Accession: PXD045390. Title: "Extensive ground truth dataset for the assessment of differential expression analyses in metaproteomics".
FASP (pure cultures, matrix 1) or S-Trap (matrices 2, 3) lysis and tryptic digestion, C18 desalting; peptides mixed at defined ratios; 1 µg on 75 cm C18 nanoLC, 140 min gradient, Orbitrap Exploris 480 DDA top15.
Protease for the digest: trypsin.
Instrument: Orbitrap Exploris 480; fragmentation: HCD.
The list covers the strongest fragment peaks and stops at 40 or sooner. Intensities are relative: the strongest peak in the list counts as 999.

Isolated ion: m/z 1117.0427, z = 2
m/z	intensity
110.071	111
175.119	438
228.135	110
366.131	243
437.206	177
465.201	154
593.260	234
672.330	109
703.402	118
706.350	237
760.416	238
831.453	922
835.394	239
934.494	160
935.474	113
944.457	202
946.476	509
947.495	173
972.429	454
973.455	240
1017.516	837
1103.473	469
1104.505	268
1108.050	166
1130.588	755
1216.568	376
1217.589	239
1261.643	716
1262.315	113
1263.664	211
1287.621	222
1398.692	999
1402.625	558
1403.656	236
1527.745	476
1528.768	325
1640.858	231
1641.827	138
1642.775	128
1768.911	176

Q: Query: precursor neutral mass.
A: Subtract 1.00728 from the m/z and multiply the result by 2: 2232.071 Da.

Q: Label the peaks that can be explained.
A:
ion	m/z
y1	175.12
y6	703.40
y7	760.42
y8	831.45
y9	946.48
y10	1017.52
y11	1130.59
y12	1261.64
y13	1398.69
y14	1527.75
y16	1768.91
y17^2	934.49
b3	366.13
b4	465.20
b5	593.26
b6	706.35
b7	835.39
b8	972.43
b9	1103.47
b10	1216.57
b11	1287.62
b12	1402.63
a4	437.21
precursor-18^2	1108.05
internal-VQ	228.14
immonium H	110.07

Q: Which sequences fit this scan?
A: YSDVQLEHMLADAGGMQLVR [99%]

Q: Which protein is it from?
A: 3-isopropylmalate dehydrogenase (leuB, Q1MA50, Rhizobium johnstonii), residues 215 to 234 (other genes whose proteins hold it: 1).